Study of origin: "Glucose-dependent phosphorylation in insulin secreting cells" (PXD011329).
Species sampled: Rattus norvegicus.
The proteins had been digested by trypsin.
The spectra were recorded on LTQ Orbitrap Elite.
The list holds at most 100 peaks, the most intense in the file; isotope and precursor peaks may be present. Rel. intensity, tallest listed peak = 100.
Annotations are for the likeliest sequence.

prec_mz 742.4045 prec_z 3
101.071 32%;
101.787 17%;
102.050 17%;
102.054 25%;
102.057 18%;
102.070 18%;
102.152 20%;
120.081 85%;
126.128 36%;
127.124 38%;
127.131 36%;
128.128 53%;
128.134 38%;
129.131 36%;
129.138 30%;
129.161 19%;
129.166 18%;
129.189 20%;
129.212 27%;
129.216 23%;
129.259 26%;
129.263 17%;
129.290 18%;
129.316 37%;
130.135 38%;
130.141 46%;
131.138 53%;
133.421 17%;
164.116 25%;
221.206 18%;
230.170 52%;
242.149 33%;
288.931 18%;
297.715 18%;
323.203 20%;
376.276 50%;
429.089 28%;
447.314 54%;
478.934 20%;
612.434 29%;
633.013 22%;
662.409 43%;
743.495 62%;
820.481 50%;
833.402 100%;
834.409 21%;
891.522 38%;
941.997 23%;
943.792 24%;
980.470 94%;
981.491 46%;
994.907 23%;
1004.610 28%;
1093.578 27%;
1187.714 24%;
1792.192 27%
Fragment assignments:
y1: 376.276
y2: 447.314
y4: 662.409
y6: 820.481
y7: 891.522
y8: 1004.610
b5: 833.402
b6: 980.470
b7: 1093.578
int(LQ): 242.149
imm Q: 101.071
imm E: 102.054
imm F: 120.081
tag ion: 230.170
tag reporter: 126.128
tag reporter: 127.124
tag reporter: 127.131
tag reporter: 128.128
tag reporter: 128.134
tag reporter: 129.131
tag reporter: 129.138
tag reporter: 130.135
tag reporter: 130.141
tag reporter: 131.138
b5 iso1: 834.409
Possible sequences:
1) (tmt)-NLC(cam)SEFLQLASANTAK(tmt) (prob. 0.99)
Mods: a TMT 6/10/11-plex tag on the N-terminus, carbamidomethylation on C3 and a TMT 6/10/11-plex tag on K16
Chemical formula: C91[13C]8H163N23[15N]2O30S
Calculated monoisotopic mass: 2224.1927 Da
Precursor mass error: -0.5 ppm
Intensity explained: 61%
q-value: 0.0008
Organism: Rattus norvegicus
Neutral mass: 2224.192 Da